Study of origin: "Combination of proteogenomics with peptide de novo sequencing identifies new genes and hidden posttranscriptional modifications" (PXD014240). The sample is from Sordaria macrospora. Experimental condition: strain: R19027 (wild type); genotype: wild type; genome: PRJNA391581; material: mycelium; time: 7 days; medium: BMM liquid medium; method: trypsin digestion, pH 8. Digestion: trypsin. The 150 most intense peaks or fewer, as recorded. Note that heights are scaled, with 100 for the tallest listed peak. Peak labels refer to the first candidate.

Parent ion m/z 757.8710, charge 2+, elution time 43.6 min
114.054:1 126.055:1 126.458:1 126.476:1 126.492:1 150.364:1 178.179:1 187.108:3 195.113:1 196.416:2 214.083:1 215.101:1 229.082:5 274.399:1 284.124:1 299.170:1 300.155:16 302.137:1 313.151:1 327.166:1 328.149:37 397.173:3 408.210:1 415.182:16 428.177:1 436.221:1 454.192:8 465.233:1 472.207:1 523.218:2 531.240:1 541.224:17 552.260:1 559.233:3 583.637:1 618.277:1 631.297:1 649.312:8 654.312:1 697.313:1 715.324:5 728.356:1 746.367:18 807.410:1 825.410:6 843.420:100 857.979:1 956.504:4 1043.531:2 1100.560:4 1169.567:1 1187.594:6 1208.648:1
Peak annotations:
114.054 b1
187.108 int VS
195.113 int PP
215.101 int DV
229.082 b2
284.124 int DVS-H2O
300.155 a3
302.137 int DVS
328.149 b3
397.173 b4-H2O
408.210 y4
415.182 b4
436.221 int PPPSG
454.192 b5-H2O
465.233 y5
472.207 b5
531.240 a6
541.224 b6-H2O
552.260 y6
559.233 b6
631.297 y7-H2O
649.312 y7
654.312 b7-H2O
728.356 y8-H2O
746.367 y8
825.410 y9-H2O
843.420 y9
956.504 y10
1043.531 y11
1100.560 y12
1169.567 y13-H2O
1187.594 y13
Call: (ac)-ADVSGSLPPPSGSSSK
Assignment confidence: high
Monoisotopic mass: 1513.7260 Da
Error: +0.9 ppm
Intensity explained: 93%
Backbone bonds with an ion: 12 of 15
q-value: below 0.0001
Protein's organism: Sordaria macrospora
Neutral mass: 1513.727 Da
Residues the ladder does not order: S13-K16